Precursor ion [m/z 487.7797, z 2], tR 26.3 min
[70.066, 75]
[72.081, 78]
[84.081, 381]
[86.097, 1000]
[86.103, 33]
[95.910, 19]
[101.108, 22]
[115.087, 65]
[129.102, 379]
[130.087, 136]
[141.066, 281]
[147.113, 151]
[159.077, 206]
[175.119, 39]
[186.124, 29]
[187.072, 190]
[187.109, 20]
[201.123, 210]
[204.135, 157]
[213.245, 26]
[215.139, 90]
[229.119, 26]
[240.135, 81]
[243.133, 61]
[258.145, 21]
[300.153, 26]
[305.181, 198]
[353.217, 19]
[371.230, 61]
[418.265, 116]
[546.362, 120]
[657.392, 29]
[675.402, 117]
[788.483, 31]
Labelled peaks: y(1) 147.11; y(2) 204.14; y(3) 305.18; y(4) 418.27; y(5) 546.36; y(6) 675.40; y(7) 788.48; b(2) 187.07; b(3) 300.15; y(1)-H2O 129.10; y(1)-NH3 130.09; y(2)-H2O 186.12; y(2)-NH3 187.11; y(4)-NH3²⁺ 201.12; y(6)-H2O 657.39; a(2) 159.08; LT internal 215.14; DL internal 229.12; EK-H2O internal 240.14; LE internal 243.13; EK internal 258.15; LEK-H2O internal 353.22; LEK internal 371.23; imm K-NH3 84.08; imm L/I 86.10; imm K 101.11
Rank 1: ADLEKLTGK - 0.99
Modified residues: none | Monoisotopic mass: 973.5444 Da | Precursor error: +0.4 ppm | Explained intensity: 86% | Bond coverage: 7 of 8 | Neutral mass: 973.545 Da | Residues whose order the peaks leave open: A1-D2

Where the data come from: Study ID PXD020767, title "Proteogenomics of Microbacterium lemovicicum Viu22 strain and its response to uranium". The sample originates from Microbacterium sp. LEw-1055. Experimental condition: strain: Viu22. Protease for the digest: trypsin. MS used: Q Exactive HF.